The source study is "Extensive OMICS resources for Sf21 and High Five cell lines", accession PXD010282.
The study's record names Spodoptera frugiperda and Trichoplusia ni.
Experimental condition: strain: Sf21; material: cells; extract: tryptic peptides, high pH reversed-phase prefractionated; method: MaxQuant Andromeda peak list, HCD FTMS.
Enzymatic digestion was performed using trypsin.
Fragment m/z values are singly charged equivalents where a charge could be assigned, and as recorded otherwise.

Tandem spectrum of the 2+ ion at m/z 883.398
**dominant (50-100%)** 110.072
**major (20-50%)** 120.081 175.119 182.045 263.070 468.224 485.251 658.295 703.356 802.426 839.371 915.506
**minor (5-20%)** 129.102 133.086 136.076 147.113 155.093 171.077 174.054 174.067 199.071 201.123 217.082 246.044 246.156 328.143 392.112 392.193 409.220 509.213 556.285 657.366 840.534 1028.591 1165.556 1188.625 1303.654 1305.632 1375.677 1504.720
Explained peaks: 175.119 y1 +R, 246.156 y2 +A, 409.220 y3 +Y, 556.285 y4 +F, 703.356 y5 +F, 802.426 y6 +V, 915.506 y7 +L, 1028.591 y8 +L, 1188.625 y9 +C(cam), 1303.654 y10 +D, 263.070 b2 +DM(ox), 392.112 b3 +E, 392.193 y3-NH3, 199.071 b2-CH4SO, 120.081 F immonium, 136.076 Y immonium
Ranked matches:
1. DM(ox)EADC(cam)LLVFFYAR [50%]
2. DM(ox)EADC(cam)ILVFFYAR [50%]
These differ only by I and L, which have the same mass.